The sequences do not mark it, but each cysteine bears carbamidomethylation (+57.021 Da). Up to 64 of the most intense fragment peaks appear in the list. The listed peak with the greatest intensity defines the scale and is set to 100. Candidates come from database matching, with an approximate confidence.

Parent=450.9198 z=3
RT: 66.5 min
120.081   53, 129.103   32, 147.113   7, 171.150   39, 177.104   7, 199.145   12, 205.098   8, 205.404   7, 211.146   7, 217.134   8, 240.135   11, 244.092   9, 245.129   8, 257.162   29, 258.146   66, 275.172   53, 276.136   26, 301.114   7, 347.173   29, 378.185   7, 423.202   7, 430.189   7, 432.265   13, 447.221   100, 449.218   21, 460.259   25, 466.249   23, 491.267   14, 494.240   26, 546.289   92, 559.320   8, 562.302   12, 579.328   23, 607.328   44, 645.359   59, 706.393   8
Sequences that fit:
#1 FGFAALVVVGDQK - 0.99
PTMs: none; Monoisotopic mass: 1349.7343 Da; Precursor error: +2.4 ppm; Bond coverage: 9 of 12; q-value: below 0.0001; Taxon: Brucella abortus
Fragment ions:
447.221  y4
546.289  y5
258.146  y2-NH3
645.359  y6
120.081  immonium F
275.172  y2
607.328  b6
171.150  internal VV-CO
129.103  y1-H2O
347.173  internal GFAA
257.162  y2-H2O
494.240  b5
276.136  internal GFA
466.249  a5
579.328  a6
199.145  internal VV
244.092  internal DQ
706.393  b7
205.098  b2
423.202  b4
301.114  internal GDQ
177.104  a2
147.113  y1

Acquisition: The sample material stems from Brucella abortus. Recorded for this sample: strain: 104-M; material: cells. Peptides were generated by digestion with trypsin. The data come from Q Exactive.